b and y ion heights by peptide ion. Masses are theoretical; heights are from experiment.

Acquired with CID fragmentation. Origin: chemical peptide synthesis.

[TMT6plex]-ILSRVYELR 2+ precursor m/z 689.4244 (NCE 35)
{288.203, 59} = y2,{343.254, 5} = b1,{456.338, 3} = b2,{481.305, 1} = b6 2+,{518.301, 2} = y8 2+,{543.370, 2} = b3,{545.827, 5} = b7 2+,{580.309, 3} = y4,{602.369, 9} = b8 2+,{679.377, 2} = y5,
{699.471, 4} = b4,{798.540, 3} = b5,{922.510, 2} = y7,{961.603, 4} = b6,{1035.595, 2} = y8,{1090.646, 100} = b7,{1203.730, 21} = b8

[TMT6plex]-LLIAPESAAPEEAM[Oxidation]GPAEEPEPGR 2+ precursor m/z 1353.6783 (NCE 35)
{456.338, 40} = b2,{555.289, 28} = y5,{569.422, 69} = b3,{640.460, 95} = b4,{684.331, 13} = y6,{737.512, 2} = b5,{813.374, 4} = y7,{841.870, 1} = y16 2+,{866.555, 19} = b6,{884.411, 1} = y8,
{953.587, 16} = b7,{981.464, 11} = y9,{1024.624, 30} = b8,{1033.952, 3} = y20 2+,{1038.485, 24} = y10,{1069.471, 2} = y21 2+,{1095.661, 71} = b9,{1185.521, 5} = y11,{1192.714, 15} = b10,{1256.558, 15} = y12,
{1321.756, 100} = b11,{1385.600, 8} = y13,{1450.799, 15} = b12,{1514.643, 2} = y14,{1521.836, 9} = b13,{1611.696, 59} = y15,{1668.872, 6} = b14,{1682.733, 19} = y16,{1725.893, 3} = b15,{1753.770, 7} = y17,
{1822.946, 2} = b16,{1840.802, 12} = y18,{1893.983, 2} = b17,{1969.844, 3} = y19

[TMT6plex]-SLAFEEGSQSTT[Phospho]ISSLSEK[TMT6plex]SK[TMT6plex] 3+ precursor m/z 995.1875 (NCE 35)
{376.276, 3} = y1,{410.786, 1} = y3 2+,{618.882, 1} = y7 2+,{648.392, 1} = b4,{662.398, 5} = y8 2+,{718.940, 3} = y9 2+,{777.434, 2} = b5,{906.477, 3} = b6,{949.608, 1} = y4,{963.498, 100} = b7,
{967.516, 3} = y13 2+,{1036.640, 1} = y5,{1039.543, 2} = y15 2+,{1050.531, 1} = b8,{1178.589, 1} = b9,{1366.669, 1} = b11

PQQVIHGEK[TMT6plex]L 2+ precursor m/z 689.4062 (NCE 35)
{226.119, 12} = b2,{352.198, 1} = b6 2+,{354.177, 25} = b3,{380.709, 1} = b7 2+,{406.745, 5} = y5 2+,{445.230, 3} = b8 2+,{453.246, 31} = b4,{463.287, 3} = y6 2+,{489.360, 20} = y2,{512.821, 5} = y7 2+,
{566.330, 25} = b5,{576.851, 33} = y8 2+,{618.402, 20} = y3,{623.859, 58} = b9 2+,{640.880, 32} = y9 2+,{703.389, 25} = b6,{760.410, 8} = b7,{812.483, 100} = y5,{889.453, 11} = b8,{925.567, 45} = y6,
{1024.635, 15} = y7,{1152.694, 7} = y8

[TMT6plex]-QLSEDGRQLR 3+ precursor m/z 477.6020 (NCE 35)
{175.119, 5} = y1,{288.203, 3} = y2,{315.196, 100} = y5 2+,{358.229, 4} = b1,{372.709, 18} = y6 2+,{471.313, 11} = b2,{537.289, 2} = y9 2+,{558.345, 5} = b3,{572.363, 6} = y4,{628.843, 10} = b9 2+,
{629.384, 9} = y5,{687.387, 9} = b4,{802.414, 29} = b5

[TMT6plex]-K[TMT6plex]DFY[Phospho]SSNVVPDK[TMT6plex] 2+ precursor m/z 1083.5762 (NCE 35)
{376.276, 48} = y1,{491.303, 3} = y2,{587.428, 14} = b1,{588.355, 100} = y3,{687.424, 19} = y4,{690.834, 2} = b7 2+,{702.455, 36} = b2,{740.368, 5} = b8 2+,{786.492, 5} = y5,{789.902, 6} = b9 2+,
{849.523, 4} = b3,{895.942, 7} = b11 2+,{900.535, 4} = y6,{987.567, 5} = y7,{1074.599, 13} = y8,{1092.553, 1} = b4,{1179.585, 2} = b5,{1266.617, 1} = b6,{1317.629, 2} = y9,{1380.660, 7} = b7,
{1464.697, 14} = y10,{1479.729, 24} = b8,{1578.797, 92} = b9,{1579.724, 55} = y11,{1675.850, 2} = b10,{1790.877, 36} = b11

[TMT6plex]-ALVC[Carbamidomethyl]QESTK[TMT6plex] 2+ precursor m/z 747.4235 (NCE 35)
{301.207, 48} = b1,{376.276, 36} = y1,{414.291, 85} = b2,{477.323, 21} = y2,{491.247, 2} = y6 2+,{513.360, 55} = b3,{564.355, 70} = y3,{597.323, 1} = y8 2+,{673.390, 29} = b4,{693.398, 47} = y4,
{801.449, 23} = b5,{821.457, 22} = y5,{930.492, 54} = b6,{981.487, 100} = y6,{1017.524, 18} = b7,{1080.556, 61} = y7,{1118.571, 14} = b8,{1193.640, 43} = y8

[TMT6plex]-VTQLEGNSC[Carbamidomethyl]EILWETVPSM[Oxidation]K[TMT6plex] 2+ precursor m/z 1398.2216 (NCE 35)
{558.345, 11} = b3,{610.343, 2} = y3,{671.429, 13} = b4,{707.396, 100} = y4,{800.472, 34} = b5,{806.464, 10} = y5,{857.493, 8} = b6,{907.512, 18} = y6,{912.957, 3} = y13 2+,{971.536, 23} = b7,
{1036.555, 25} = y7,{1058.568, 8} = b8,{1218.599, 7} = b9,{1222.634, 36} = y8,{1335.718, 23} = y9,{1347.641, 28} = b10,{1448.802, 5} = y10,{1460.725, 51} = b11,{1573.809, 66} = b12,{1577.845, 3} = y11,
{1737.875, 5} = y12,{1759.889, 31} = b13,{1824.907, 7} = y13,{1888.931, 31} = b14,{1938.950, 2} = y14,{1989.979, 15} = b15,{1995.972, 10} = y15

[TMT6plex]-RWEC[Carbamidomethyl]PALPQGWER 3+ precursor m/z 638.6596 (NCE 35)
{286.679, 2} = b2 2+,{351.200, 11} = b3 2+,{386.271, 6} = b1,{386.690, 16} = y6 2+,{431.216, 9} = b4 2+,{443.233, 2} = y7 2+,{478.751, 1} = y8 2+,{479.742, 11} = b5 2+,{490.241, 2} = y3,{515.260, 79} = b6 2+,
{527.277, 2} = y9 2+,{547.262, 13} = y4,{571.803, 49} = b7 2+,{572.351, 36} = b2,{607.293, 3} = y10 2+,{620.329, 8} = b8 2+,{675.321, 7} = y5,{684.358, 12} = b9 2+,{701.393, 4} = b3,{712.869, 14} = b10 2+,
{772.374, 100} = y6,{805.909, 10} = b11 2+,{861.424, 4} = b4,{870.430, 26} = b12 2+,{885.458, 11} = y7,{956.495, 3} = y8,{1029.514, 9} = b6,{1053.548, 12} = y9,{1142.598, 13} = b7,{1213.578, 4} = y10

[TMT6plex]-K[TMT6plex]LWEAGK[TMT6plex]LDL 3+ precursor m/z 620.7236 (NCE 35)
{294.218, 15} = b1 2+,{350.760, 31} = b2 2+,{443.799, 46} = b3 2+,{508.321, 100} = b4 2+,{543.839, 23} = b5 2+,{572.350, 15} = b6 2+,{587.428, 8} = b1,{750.979, 15} = b7 2+,{774.492, 31} = y5,{845.529, 46} = y6,
{974.572, 23} = y7,{1160.651, 8} = y8

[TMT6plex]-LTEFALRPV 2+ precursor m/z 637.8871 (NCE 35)
{215.139, 6} = y2,{343.254, 10} = b1,{371.240, 2} = y3,{444.302, 5} = b2,{484.324, 2} = y4,{530.821, 100} = b7 2+,{555.361, 6} = y5,{573.345, 22} = b3,{579.348, 8} = b8 2+,{702.430, 20} = y6,
{720.413, 13} = b4,{791.450, 25} = b5,{831.472, 6} = y7,{904.534, 17} = b6,{932.520, 21} = y8,{1060.635, 2} = b7

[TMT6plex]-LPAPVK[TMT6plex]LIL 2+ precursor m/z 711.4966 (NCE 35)
{343.254, 40} = b1,{440.307, 1} = b2,{456.328, 5} = y6 2+,{491.847, 7} = y7 2+,{511.344, 8} = b3,{532.865, 14} = b6 2+,{540.373, 6} = y8 2+,{589.407, 35} = b7 2+,{608.397, 4} = b4,{645.949, 55} = b8 2+,
{715.528, 2} = y4,{911.649, 12} = y6,{982.686, 2} = y7,{1079.739, 100} = y8